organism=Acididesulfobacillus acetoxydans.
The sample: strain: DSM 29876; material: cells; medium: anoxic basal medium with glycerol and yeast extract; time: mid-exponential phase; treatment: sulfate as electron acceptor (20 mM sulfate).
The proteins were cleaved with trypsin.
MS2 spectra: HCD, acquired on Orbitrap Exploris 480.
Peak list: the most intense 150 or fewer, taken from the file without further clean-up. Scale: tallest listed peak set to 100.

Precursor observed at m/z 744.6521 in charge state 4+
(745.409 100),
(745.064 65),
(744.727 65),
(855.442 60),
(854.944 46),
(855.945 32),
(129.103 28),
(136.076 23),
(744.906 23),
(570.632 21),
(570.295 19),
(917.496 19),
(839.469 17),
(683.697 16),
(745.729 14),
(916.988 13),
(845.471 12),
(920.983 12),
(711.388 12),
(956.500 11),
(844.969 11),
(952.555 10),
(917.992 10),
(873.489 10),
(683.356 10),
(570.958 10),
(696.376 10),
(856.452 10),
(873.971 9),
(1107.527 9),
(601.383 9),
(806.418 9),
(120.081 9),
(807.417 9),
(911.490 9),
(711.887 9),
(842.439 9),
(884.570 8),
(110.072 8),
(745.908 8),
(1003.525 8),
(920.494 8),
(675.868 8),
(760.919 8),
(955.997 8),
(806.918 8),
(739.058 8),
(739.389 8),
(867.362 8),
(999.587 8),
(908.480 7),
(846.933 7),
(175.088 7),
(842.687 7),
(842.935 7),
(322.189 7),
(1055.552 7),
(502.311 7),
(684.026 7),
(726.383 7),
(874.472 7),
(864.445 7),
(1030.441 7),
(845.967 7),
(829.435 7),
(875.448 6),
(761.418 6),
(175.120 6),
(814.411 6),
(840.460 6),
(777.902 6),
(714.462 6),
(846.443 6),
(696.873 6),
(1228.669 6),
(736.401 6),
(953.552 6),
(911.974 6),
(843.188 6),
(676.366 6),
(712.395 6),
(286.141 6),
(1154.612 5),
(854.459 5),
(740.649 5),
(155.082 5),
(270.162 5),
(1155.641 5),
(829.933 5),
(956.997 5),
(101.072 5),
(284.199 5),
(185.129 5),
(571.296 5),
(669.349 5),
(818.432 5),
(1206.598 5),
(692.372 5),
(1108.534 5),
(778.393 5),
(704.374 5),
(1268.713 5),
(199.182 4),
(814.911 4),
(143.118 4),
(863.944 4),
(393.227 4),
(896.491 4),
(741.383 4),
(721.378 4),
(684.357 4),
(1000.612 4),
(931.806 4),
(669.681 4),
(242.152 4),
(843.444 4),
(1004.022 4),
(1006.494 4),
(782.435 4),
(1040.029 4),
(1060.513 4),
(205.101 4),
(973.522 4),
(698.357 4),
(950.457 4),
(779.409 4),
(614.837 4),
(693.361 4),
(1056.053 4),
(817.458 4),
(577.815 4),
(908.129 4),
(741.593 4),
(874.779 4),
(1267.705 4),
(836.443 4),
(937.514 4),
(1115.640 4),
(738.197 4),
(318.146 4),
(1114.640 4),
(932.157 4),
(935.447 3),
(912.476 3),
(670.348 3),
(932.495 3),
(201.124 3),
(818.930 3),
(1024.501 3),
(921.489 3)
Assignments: 175.120: y1; 502.311: y4; 601.383: y5; 714.462: y6; 884.570: y8; 999.587: y9; 1114.640: y10; 1228.669: y11; 614.837: y11²⁺; 696.376: y12²⁺; 777.902: y13²⁺; 806.418: y14²⁺; 854.944: y15²⁺; 570.295: y15³⁺; 911.490: y16²⁺; 684.357: y24⁴⁺; 726.383: b7; 839.469: b8; 952.555: b9; 1154.612: b10; 577.815: b10²⁺; 1267.705: b11; 711.388: b13²⁺; 1003.525: y17-H2O²⁺; 284.199: internal GLI; 286.141: internal DGL; 318.146: internal PGY; 101.072: imm Q; 136.076: imm Y; 570.632: y15³⁺ isotope; 696.873: y12²⁺ isotope; 711.887: b13²⁺ isotope; 712.395: b13²⁺ 2nd isotope; 806.918: y14²⁺ isotope; 807.417: y14²⁺ 2nd isotope; 855.442: y15²⁺ isotope; 855.945: y15²⁺ 2nd isotope; 856.452: y15²⁺ 3rd isotope; 953.552: b9 isotope; 1004.022: y17-H2O²⁺ isotope; 1115.640: y10 isotope; 1268.713: b11 isotope
Possible identities: {"IKGTNPDLIW(ox)LPGYYNDDGLIVKQAR": "90%"}
Elemental formula: C136H211N35O40; Theoretical neutral mass: 2974.5553 Da; Intensity explained: 33%; Bond coverage: 17 of 25; From protein: Extracellular ligand-binding receptor (DEACI_0435, A0A8S0XAH4); Measured neutral mass: 2974.579 Da